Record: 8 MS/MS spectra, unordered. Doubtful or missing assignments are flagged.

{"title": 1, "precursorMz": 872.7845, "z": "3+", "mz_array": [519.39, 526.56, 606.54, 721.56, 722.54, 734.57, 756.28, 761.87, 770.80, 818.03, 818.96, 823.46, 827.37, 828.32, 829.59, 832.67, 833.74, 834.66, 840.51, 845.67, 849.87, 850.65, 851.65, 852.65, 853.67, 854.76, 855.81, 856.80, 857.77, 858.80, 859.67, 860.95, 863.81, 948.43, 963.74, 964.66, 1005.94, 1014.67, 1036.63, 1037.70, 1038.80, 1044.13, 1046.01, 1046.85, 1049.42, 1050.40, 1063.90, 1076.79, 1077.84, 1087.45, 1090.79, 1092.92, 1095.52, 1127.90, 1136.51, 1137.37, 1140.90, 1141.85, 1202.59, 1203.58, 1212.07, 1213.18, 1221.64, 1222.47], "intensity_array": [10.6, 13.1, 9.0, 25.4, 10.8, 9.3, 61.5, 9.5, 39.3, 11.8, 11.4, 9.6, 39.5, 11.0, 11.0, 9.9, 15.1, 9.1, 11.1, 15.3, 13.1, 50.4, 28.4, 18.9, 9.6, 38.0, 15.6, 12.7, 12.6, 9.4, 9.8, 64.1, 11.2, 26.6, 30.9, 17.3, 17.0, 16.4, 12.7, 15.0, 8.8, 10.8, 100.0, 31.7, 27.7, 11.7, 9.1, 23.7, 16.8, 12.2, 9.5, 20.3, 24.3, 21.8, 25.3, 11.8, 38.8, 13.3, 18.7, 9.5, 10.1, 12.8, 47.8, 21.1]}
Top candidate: VLDVVPN(deam)DKGQM(ox)AGVLLEDSSSGIR, tentative, 45% / VLDVVPNDKGQ(deam)M(ox)AGVLLEDSSSGIR, tentative, 40%
Fragment matches, assuming the first: 1046.01 is y20 2+, 850.65 is y8, 1221.64 is b24 2+, 827.37 is b16 2+, 770.80 is b15 2+, 963.74 is y9, 851.65 is y8 M+1, 721.56 is y7 or b14 2+, 1076.79 is y10, 964.66 is y9 M+1, 1077.84 is y10 M+1, 526.56 is b5, 519.39 is y5, 606.54 is y6

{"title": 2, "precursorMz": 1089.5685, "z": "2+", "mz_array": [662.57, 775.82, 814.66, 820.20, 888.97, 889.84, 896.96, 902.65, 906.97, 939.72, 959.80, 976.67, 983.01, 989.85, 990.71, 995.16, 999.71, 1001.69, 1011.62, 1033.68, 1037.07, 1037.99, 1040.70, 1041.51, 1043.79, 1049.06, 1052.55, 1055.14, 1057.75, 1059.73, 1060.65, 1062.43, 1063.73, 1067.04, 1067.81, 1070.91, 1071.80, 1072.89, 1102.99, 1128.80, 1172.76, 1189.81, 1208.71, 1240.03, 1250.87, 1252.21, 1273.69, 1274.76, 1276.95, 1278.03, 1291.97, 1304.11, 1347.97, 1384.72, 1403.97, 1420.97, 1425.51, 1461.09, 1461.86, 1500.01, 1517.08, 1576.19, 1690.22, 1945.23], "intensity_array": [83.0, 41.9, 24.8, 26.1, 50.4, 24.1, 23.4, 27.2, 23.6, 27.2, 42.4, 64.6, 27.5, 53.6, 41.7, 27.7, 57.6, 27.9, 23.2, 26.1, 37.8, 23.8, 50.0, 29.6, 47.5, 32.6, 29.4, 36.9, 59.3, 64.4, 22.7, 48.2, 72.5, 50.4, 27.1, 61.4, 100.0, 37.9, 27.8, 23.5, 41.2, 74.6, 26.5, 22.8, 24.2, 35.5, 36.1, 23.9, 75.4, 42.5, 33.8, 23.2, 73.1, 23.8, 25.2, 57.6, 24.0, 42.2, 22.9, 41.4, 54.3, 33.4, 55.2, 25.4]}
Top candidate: NIW(kyn)ANDLASSLTLLGELESK, good, 85%
Elemental formula: C95H156N24O34; Order taken from the database: N1-A4, T12-L13, G15-E18, S19-K20
Fragment matches: 662.57 is y6, 1276.95 is y12, 1189.81 is b11 or y11, 1347.97 is y13, 1059.73 is b10-NH3, 1690.22 is y16, 1517.08 is b14, 989.85 is y9, 1278.03 is y12 M+1, 1461.09 is y14, 775.82 is y7, 990.71 is y9 M+1, 1576.19 is y15, 1102.99 is y10, 902.65 is b8, 1945.23 is b18, 1403.97 is b13, 814.66 is b7-NH3, 1060.65 is b10-NH3 M+1

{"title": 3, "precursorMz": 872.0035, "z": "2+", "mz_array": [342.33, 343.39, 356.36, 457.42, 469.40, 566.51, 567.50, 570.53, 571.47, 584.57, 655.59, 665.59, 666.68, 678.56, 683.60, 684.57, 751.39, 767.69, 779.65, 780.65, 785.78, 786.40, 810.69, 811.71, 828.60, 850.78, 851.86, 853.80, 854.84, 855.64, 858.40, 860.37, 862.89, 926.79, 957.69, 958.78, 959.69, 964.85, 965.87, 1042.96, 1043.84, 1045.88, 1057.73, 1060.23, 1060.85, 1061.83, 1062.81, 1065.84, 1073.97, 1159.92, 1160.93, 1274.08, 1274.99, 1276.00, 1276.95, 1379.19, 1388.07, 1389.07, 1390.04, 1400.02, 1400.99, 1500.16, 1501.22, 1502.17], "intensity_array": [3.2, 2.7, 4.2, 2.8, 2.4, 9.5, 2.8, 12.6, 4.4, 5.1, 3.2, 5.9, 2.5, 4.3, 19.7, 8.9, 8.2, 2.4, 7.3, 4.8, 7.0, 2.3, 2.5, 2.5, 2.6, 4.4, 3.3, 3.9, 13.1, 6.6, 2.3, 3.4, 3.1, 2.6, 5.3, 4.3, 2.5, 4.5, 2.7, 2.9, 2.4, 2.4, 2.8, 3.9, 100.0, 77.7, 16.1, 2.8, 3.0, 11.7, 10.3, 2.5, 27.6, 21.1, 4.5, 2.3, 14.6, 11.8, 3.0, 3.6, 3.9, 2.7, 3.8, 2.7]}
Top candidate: EIIIDVPLATSLIW(diox)K, good, 85%
Elemental formula: C82H135N17O24; Order taken from the database: E1-I2, S11-I13, W14-K15
Fragment matches: 1060.85 is y9, 1061.83 is y9 M+1, 1274.99 is y11, 1276.00 is y11 M+1, 683.60 is b6, 1388.07 is y12, 1389.07 is y12 M+1, 1159.92 is y10, 1160.93 is y10 M+1, 566.51 is b5-H2O, 684.57 is b6 M+1, 751.39 is y13 2+, 779.65 is y6, 665.59 is b6-H2O, 584.57 is b5, 780.65 is b7, 964.85 is b9, 850.78 is y7, 678.56 is y5, 356.36 is b3, 1501.22 is y13, 655.59 is a6, 1065.84 is b10, 965.87 is b9 M+1, 1502.17 is y13 M+1, 666.68 is b6-H2O M+1, 469.40 is b4, 1379.19 is b13

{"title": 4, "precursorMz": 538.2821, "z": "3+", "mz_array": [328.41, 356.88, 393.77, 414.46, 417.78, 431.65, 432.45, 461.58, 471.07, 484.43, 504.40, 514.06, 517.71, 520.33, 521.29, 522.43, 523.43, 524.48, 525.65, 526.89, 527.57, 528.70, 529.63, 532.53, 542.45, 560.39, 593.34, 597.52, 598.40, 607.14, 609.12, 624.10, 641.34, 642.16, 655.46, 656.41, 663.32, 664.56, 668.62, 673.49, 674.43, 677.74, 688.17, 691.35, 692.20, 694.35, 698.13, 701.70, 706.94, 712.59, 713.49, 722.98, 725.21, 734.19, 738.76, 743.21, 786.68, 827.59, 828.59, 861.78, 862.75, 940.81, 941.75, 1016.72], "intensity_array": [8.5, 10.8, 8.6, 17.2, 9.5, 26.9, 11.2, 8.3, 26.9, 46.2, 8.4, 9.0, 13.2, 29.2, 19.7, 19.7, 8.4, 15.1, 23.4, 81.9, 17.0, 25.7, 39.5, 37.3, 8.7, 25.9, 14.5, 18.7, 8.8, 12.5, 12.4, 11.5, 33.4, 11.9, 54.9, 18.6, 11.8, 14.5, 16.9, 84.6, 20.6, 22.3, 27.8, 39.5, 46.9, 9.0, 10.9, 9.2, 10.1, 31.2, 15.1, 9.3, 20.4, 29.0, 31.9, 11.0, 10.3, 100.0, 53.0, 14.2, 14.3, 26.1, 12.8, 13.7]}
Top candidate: HTGYTLLDDISHLK, firm, 99%
Elemental formula: C72H113N19O23; Order taken from the database: G3-T5
Fragment matches: 827.59 is y7, 673.49 is b6, 655.46 is b6-H2O, 828.59 is y7 M+1, 484.43 is y4, 532.53 is p-H2O 3+, 738.76 is y13 2+, 712.59 is y6, 734.19 is b13 2+, 688.17 is y12 2+, 471.07 is y8 2+, 560.39 is b5, 677.74 is b12 2+, 674.43 is b6 M+1, 597.52 is y5, 656.41 is b6-H2O M+1, 414.46 is y7 2+, 527.57 is y9 2+, 668.62 is b12-H2O 2+, 713.49 is y6 M+1, 609.12 is b11 2+, 356.88 is y6 2+, 598.40 is y5 M+1, 393.77 is b7 2+

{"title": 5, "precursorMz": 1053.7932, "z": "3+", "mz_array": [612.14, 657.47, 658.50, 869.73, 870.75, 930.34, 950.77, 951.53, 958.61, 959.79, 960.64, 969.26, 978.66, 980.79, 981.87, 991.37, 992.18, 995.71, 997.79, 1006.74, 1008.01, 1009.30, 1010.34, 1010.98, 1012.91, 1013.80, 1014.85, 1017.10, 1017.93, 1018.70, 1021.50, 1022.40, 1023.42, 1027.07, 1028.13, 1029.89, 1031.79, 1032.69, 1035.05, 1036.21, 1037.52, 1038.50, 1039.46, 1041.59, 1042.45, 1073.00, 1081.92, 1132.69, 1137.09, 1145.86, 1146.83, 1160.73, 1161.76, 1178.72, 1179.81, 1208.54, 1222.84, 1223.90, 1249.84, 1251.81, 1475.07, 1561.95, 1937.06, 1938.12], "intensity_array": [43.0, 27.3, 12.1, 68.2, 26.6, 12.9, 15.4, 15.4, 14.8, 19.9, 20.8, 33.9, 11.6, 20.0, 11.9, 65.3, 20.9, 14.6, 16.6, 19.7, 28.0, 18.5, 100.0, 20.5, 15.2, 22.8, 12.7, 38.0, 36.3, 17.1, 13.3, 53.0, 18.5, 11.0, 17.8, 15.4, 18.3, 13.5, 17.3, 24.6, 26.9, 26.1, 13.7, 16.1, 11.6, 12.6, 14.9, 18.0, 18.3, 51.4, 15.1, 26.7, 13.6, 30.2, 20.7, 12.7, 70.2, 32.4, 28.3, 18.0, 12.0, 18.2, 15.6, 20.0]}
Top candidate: EGESHFGWTFPSSDN(deam)EEPGAQPDPINDAK, fair, 80% / EGESHFGWTFPSSDNEEPGAQPDPINDAK selected as M+1, speculative, 10%
Fragment matches, assuming the first: 1222.84 is y12, 869.73 is y8, 991.37 is y19 2+, 1145.86 is b21 2+, 612.14 is y12 2+, 969.26 is b17 2+, 1223.90 is y12 M+1, 1178.72 is b10, 657.47 is y6, 1160.73 is b10-H2O, 870.75 is y8 M+1, 960.64 is b17-H2O 2+, 1179.81 is b10 M+1, 1009.30 is b18-H2O 2+, 1137.09 is b21-H2O 2+, 1031.79 is b9, 997.79 is y9, 1081.92 is b20 2+, 1161.76 is b10-H2O M+1, 1032.69 is b9 M+1, 1208.54 is y22 2+, 658.50 is y6 M+1

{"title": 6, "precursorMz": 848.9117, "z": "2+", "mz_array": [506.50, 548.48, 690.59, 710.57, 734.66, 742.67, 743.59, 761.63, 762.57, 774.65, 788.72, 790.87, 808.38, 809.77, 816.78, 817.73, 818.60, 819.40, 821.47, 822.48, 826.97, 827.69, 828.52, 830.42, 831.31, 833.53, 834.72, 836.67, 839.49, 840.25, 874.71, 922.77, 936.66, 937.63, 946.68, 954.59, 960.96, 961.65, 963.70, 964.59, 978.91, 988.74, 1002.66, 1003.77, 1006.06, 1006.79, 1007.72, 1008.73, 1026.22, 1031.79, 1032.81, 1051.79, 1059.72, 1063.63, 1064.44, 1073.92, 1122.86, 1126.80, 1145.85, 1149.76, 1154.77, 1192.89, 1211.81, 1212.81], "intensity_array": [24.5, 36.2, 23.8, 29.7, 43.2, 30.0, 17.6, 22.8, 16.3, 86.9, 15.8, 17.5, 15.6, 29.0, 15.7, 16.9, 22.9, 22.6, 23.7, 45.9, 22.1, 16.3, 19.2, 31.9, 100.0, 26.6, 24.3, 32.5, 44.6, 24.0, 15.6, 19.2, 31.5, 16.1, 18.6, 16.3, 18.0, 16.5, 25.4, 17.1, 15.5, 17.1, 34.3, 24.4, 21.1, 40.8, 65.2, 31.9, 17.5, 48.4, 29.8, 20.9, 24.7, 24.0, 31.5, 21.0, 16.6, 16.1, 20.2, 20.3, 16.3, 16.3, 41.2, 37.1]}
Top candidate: VLSNAGFADMDLTWR selected as M+1, fair, 65% / VLSN(deam)AGFADMDLTWR, speculative, 10%
Fragment matches, assuming the first: 1007.72 is y8, 839.49 is p-H2O 2+, 1211.81 is y10, 1006.79 is b10, 1212.81 is y10 M+1, 1008.73 is y8 M+1, 936.66 is y7, 742.67 is b8-H2O or y13 2+, 690.59 is y5, 821.47 is y6, 988.74 is b10-H2O, 1154.77 is y9, 937.63 is y7 M+1

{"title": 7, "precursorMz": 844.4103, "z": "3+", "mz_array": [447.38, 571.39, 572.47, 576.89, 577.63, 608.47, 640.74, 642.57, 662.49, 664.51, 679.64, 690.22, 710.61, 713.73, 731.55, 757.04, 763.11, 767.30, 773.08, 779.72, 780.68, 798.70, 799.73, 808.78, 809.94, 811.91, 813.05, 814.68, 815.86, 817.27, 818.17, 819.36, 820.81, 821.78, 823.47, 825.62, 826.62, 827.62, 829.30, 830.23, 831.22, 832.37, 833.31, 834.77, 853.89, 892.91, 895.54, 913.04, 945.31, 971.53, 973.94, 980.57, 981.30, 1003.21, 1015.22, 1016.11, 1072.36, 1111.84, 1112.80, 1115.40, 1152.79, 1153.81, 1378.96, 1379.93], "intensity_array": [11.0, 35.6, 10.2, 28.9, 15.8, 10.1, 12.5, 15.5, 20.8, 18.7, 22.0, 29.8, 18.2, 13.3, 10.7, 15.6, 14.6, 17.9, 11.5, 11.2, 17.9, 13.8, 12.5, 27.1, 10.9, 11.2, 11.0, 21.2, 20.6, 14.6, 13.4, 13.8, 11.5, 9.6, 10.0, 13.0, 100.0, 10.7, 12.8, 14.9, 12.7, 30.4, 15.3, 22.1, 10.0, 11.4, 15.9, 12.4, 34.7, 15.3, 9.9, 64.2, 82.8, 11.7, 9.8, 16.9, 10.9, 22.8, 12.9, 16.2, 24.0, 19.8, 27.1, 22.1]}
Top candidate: MNEDEHELLPAVPEGAGVAPPTEK selected as M+1, good, 85%
Elemental formula: C109H172N28O39S; From protein: Integral membrane single C2 domain protein (NTMC2T2.3_1, D8RTE8); Position in protein: 436-459; Order taken from the database: M1-L8, P10-A11, P13-A16, P20-K24
Fragment matches: 980.57 is b19 2+ or b8-H2O, 571.39 is y5, 945.31 is b18 2+, 690.22 is b12 2+, 576.89 is y12 2+, 1378.96 is b12, 1152.79 is y12, 1111.84 is b9, 1379.93 is b12 M+1, 1153.81 is y12 M+1, 710.61 is y15 2+, 767.30 is y16 2+, 780.68 is y8-H2O, 895.54 is b17 2+, 642.57 is y6, 798.70 is y8, 1112.80 is b9 M+1, 640.74 is b11 2+, 572.47 is y5 M+1

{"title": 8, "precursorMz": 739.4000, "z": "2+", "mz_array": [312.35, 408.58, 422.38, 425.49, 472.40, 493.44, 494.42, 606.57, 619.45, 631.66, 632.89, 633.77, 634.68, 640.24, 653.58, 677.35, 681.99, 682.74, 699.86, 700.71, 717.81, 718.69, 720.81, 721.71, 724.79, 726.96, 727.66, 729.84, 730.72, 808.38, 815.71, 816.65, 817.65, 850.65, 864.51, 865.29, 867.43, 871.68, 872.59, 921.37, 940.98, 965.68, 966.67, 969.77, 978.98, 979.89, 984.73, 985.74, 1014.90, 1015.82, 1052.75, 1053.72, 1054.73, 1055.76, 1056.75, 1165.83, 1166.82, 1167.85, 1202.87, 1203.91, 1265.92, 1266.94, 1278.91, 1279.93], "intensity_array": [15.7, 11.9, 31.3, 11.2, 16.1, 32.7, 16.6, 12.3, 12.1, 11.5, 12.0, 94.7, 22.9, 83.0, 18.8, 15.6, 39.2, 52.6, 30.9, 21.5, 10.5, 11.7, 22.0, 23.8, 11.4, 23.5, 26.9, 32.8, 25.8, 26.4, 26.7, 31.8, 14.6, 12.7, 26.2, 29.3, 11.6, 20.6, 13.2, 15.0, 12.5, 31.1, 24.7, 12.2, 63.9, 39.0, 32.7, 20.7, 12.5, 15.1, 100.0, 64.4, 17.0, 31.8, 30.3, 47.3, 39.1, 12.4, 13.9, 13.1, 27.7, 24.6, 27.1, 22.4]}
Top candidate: VVILSDDEIAFQK selected as M+1, firm, 99%
Elemental formula: C67H109N15O22; Order taken from the database: D7-E8, Q12-K13
Fragment matches: 1052.75 is y9, 640.24 is y11 2+, 1053.72 is y9 M+1, 1165.83 is y10, 1166.82 is y10 M+1, 729.84 is p-H2O 2+, 493.44 is y4, 984.73 is b9, 1055.76 is b10, 422.38 is y3, 965.68 is y8, 1278.91 is y11, 1279.93 is y11 M+1, 985.74 is b9 M+1, 871.68 is b8, 312.35 is b3, 1202.87 is b11, 872.59 is b8 M+1, 1203.91 is b11 M+1, 850.65 is y7, 606.57 is y5, 425.49 is b4

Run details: The material is from Selaginella moellendorffii. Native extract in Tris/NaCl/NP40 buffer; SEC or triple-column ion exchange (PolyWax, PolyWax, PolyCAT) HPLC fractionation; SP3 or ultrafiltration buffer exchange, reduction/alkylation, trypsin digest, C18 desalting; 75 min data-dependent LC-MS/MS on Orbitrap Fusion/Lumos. Digested with trypsin. The peptides were measured on Orbitrap Fusion Lumos. Fragment m/z values are accurate only to about 0.5.